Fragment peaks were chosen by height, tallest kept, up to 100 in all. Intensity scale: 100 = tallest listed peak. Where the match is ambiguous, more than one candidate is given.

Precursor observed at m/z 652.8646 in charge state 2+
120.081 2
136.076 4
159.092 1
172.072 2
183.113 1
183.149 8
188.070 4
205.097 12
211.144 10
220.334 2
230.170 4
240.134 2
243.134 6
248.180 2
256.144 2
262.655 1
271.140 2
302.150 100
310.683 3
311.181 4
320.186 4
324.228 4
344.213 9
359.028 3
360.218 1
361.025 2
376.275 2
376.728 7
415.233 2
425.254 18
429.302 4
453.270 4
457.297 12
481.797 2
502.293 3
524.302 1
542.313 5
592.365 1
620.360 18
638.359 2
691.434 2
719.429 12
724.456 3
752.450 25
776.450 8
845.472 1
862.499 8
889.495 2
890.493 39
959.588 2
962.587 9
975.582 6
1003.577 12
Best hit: (tmt)-NIYVGNLPW 99%
Elemental formula: C60[13C]4H94N13[15N]O15
Monoisotopic mass: 1303.7128 Da
Share of listed intensity explained: 68%
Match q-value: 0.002
Neutral mass: 1303.715 Da
Specificity: one end was not made by the enzyme
Residues the ladder does not order: none
What each peak is: y1 = 205.097, y2 = 302.150, y3 = 415.233, b1 = 344.213, b2 = 457.297, b3 = 620.360, b4 = 719.429, b5 = 776.450, b6 = 890.493, b7 = 1003.577, a2 = 429.302, a3 = 592.365, a4 = 691.434, a6 = 862.499, a7 = 975.582, int. GN = 172.072, int. LP-CO = 183.149, int. LP = 211.144, int. VGN = 271.140, Imm-Y = 136.076, Imm-W = 159.092, tag ion = 230.170

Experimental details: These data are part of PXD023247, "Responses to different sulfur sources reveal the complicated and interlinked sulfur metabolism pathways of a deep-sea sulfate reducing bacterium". Sample origin: Oceanidesulfovibrio marinus. Experimental condition: run type: fraction series; strain: CS1; material: cells. Peptides were generated by digestion with trypsin. Fragment spectra were generated by HCD and measured on Q Exactive Plus.